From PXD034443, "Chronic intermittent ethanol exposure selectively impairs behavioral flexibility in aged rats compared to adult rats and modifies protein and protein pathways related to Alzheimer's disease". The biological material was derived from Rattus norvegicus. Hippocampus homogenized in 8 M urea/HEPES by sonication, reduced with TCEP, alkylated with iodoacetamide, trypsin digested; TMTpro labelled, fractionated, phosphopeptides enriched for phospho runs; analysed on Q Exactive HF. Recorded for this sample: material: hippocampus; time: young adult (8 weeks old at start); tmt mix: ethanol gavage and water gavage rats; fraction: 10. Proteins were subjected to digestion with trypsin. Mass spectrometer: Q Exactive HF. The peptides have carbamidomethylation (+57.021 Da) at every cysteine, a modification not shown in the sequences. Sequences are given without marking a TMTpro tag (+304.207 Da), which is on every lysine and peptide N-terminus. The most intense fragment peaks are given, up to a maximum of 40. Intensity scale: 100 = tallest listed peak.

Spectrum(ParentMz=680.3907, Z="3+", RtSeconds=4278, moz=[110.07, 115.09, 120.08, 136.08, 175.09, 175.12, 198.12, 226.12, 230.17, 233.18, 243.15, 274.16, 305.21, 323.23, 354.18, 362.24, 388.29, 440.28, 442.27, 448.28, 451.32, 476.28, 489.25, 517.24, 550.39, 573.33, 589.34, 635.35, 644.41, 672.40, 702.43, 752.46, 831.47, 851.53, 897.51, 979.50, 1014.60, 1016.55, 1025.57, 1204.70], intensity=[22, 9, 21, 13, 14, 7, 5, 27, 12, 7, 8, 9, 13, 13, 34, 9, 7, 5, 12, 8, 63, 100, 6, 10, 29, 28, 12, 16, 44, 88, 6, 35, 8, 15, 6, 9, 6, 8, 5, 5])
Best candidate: GNPVPQQYVW[Oxidation]VK
Estimated probability: 90%
Could also be: nothing close
Molecular formula: C83[13C]14H149N19[15N]4O24
Monoisotopic mass: 2038.1497 Da
Intensity explained: 71%
Cleavages seen: 10 of 11
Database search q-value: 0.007
Organism: Rattus norvegicus
Observed mass: 2038.150 Da
Order not shown by the fragments: P5-Q6
What each peak is: 451.32 = y1; 550.39 = y2; 752.46 = y3; 851.53 = y4; 1014.60 = y5; 362.24 = b1; 476.28 = b2; 573.33 = b3; 672.40 = b4; 897.51 = b6; 1025.57 = b7; 448.28 = a2; 644.41 = a4; 198.12 = int. PQ-CO; 226.12 = int. PQ; 354.18 = int. PQQ; 517.24 = int. PQQY; 136.08 = Y immonium; 305.21 = cleaved tag